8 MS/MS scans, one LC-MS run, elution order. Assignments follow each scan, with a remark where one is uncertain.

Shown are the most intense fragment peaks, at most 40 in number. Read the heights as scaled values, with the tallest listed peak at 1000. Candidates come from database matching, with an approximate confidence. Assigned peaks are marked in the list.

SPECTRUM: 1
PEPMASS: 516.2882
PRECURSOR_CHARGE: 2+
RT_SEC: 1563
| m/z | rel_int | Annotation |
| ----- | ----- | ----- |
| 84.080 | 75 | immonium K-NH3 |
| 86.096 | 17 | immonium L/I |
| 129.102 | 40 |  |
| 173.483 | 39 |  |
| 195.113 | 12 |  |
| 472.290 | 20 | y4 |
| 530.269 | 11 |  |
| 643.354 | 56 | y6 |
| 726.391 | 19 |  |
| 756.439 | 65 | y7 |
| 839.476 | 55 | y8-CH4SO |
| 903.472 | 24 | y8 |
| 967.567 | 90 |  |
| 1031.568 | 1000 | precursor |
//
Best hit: KM(+15.99)LGNPSRL
Certainty: 0.90
Share of listed intensity explained: 86%
Bonds covered: 4 of 8
Measured neutral mass: 1030.562 Da
Stretches of unproven order: G4-N5, P6-L9

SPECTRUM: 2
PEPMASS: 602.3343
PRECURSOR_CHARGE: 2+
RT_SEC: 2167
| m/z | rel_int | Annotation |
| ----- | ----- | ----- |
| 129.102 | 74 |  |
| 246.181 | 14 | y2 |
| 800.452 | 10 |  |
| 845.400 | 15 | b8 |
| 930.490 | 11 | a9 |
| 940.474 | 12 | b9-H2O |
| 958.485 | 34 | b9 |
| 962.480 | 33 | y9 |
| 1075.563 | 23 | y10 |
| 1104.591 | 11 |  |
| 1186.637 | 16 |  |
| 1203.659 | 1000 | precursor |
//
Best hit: KLDETGNSLKV
Certainty: 0.90
Share of listed intensity explained: 91%
Bonds covered: 4 of 10
Measured neutral mass: 1202.654 Da
Stretches of unproven order: D3-S8, K10-V11

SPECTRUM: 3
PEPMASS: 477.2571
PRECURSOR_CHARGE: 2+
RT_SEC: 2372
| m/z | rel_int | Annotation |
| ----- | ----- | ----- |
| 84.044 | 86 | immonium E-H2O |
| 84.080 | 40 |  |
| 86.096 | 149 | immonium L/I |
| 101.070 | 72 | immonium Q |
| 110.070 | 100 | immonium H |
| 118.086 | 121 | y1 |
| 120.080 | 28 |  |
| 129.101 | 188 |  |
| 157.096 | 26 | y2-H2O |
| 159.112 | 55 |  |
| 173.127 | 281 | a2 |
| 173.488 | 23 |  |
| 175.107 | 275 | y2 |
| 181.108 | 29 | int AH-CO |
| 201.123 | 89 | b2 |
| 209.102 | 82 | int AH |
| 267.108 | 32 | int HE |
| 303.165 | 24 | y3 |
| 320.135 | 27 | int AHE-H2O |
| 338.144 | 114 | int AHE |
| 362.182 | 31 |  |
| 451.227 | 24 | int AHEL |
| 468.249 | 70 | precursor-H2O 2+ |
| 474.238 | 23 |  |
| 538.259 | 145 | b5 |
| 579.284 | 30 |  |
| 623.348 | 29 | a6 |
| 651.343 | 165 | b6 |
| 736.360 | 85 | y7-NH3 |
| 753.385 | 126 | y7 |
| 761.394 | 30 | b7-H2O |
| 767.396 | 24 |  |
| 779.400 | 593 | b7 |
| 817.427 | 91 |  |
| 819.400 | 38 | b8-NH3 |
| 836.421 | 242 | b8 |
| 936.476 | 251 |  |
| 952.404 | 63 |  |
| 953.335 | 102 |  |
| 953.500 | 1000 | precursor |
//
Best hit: TVAHELQGV
Certainty: 0.99
Share of listed intensity explained: 81%
Bonds covered: 5 of 8
Measured neutral mass: 952.500 Da
Stretches of unproven order: T1-V2, A3-E5

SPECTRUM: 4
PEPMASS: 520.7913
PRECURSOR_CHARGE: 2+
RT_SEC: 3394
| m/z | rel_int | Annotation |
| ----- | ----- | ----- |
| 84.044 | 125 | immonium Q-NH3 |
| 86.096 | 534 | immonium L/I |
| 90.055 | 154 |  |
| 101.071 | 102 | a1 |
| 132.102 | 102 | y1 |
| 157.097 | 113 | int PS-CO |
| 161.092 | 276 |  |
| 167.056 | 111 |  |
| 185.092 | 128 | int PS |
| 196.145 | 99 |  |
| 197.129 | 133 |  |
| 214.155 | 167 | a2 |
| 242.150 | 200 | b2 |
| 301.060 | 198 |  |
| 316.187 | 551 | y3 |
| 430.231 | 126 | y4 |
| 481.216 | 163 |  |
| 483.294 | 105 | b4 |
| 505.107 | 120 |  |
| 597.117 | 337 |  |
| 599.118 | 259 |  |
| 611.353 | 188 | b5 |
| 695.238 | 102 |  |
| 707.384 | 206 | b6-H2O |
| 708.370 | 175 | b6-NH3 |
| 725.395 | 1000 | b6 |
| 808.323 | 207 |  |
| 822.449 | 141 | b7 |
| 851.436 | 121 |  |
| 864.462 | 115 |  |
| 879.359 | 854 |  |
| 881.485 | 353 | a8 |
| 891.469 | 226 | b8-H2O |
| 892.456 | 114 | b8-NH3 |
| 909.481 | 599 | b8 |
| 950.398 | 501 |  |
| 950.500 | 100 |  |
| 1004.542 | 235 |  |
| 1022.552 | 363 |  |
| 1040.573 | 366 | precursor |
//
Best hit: QIIQQNPSL
Certainty: 0.99
Share of listed intensity explained: 56%
Bonds covered: 6 of 8
Measured neutral mass: 1039.568 Da
Stretches of unproven order: Q1-I2, I3-Q4

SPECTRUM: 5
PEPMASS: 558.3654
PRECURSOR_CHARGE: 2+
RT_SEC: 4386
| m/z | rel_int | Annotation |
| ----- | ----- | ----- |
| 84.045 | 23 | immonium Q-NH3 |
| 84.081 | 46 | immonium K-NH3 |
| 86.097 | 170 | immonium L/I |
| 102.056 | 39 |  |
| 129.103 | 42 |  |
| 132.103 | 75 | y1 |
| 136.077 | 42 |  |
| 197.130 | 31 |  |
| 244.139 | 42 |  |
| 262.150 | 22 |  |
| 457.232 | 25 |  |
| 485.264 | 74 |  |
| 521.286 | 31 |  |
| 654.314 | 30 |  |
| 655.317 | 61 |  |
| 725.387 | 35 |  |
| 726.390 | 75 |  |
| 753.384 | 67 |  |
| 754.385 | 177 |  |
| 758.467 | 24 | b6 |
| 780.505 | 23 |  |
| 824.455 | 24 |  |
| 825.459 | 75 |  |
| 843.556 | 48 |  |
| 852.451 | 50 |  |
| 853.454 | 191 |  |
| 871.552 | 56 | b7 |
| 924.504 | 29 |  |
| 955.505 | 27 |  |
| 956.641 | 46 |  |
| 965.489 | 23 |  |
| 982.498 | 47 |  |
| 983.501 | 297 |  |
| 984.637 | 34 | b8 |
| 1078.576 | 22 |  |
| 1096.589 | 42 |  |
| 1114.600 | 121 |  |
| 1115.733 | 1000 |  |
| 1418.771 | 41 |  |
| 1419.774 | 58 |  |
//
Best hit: KQM(+15.99)KLLLLL
Certainty: 0.40
Could also be: KIQIM(+15.99)KLII (0.30); KKPKFEILL (0.20)
Measured neutral mass: 1114.716 Da

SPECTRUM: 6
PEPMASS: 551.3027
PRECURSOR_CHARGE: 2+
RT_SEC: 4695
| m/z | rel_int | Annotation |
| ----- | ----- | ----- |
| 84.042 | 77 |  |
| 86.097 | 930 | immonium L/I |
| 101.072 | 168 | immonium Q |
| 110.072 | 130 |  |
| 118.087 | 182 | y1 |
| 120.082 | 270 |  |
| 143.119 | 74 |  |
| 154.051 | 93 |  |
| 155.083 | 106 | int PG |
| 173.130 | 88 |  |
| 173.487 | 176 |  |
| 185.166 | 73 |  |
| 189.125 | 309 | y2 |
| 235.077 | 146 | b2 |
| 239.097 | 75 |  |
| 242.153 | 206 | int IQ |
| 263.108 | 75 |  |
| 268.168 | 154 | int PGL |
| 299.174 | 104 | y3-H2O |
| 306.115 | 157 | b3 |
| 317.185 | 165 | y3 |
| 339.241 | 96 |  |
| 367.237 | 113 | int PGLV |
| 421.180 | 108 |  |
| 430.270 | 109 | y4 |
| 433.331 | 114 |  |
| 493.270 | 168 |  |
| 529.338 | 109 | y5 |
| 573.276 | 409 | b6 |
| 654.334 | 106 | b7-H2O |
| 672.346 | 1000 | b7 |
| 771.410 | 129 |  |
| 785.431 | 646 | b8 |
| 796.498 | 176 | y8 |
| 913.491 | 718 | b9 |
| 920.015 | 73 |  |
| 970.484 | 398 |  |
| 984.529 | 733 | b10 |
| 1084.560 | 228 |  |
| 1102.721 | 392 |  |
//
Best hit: SM(+15.99)APGLVIQAV
Certainty: 0.99
Share of listed intensity explained: 70%
Bonds covered: 7 of 10
Measured neutral mass: 1100.591 Da
Stretches of unproven order: S1-M2, P4-L6

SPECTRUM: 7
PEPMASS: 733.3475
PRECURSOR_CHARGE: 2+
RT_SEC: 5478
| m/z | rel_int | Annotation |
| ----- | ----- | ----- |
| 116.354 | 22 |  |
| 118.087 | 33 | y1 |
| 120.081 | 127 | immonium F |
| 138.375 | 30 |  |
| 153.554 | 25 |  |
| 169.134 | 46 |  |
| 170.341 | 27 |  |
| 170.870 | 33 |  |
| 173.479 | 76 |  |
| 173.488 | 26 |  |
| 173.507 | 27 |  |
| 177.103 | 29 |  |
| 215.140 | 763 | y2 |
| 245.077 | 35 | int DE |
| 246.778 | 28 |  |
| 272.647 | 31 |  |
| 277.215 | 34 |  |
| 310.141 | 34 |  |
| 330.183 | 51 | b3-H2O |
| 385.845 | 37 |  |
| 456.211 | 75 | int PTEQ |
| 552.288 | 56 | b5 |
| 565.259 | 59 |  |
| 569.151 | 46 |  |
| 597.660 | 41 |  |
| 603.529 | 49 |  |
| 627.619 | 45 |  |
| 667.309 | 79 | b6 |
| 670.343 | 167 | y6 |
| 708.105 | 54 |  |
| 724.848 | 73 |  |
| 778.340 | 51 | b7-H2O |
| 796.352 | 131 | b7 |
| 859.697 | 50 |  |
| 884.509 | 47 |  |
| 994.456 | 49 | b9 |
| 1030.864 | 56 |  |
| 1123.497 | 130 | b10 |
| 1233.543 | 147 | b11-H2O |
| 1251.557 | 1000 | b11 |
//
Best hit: FSLGFDEPTEQPV
Certainty: 0.99
Share of listed intensity explained: 74%
Bonds covered: 7 of 12
Measured neutral mass: 1464.680 Da
Stretches of unproven order: F1-F5, P8-T9

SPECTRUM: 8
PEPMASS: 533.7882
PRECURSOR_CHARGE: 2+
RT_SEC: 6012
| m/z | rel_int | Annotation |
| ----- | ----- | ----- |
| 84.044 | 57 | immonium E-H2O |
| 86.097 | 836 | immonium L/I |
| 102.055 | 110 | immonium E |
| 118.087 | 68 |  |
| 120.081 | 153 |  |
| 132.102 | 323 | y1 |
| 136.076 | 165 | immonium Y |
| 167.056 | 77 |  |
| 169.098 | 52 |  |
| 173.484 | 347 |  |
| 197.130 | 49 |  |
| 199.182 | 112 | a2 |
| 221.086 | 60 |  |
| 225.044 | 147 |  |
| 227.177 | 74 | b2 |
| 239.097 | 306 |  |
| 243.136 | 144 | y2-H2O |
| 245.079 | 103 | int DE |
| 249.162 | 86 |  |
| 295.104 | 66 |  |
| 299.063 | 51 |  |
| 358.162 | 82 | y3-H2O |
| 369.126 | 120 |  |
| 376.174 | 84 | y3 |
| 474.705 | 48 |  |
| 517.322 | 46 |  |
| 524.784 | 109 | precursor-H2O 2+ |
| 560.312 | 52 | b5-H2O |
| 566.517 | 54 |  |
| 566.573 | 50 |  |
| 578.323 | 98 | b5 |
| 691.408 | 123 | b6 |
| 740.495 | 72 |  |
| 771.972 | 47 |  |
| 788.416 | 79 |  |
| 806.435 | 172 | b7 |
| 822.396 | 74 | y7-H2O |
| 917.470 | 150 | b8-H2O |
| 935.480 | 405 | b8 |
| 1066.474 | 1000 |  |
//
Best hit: LLTSYLDEL
Certainty: 0.99
Share of listed intensity explained: 52%
Bonds covered: 5 of 8
Measured neutral mass: 1065.562 Da
Stretches of unproven order: T3-Y5

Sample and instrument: The analysed material came from Homo sapiens. Recorded for this sample: run type: fraction series; strain: SK-N-MC expressing HLA-A*02:01; material: cells; health: Ewing sarcoma; treatment: untreated; extract: HLA class I peptides (bb7.2 immunoprecipitation); fraction: 5. No protease step here; the peptides were measured undigested. Instrument used: Orbitrap Fusion.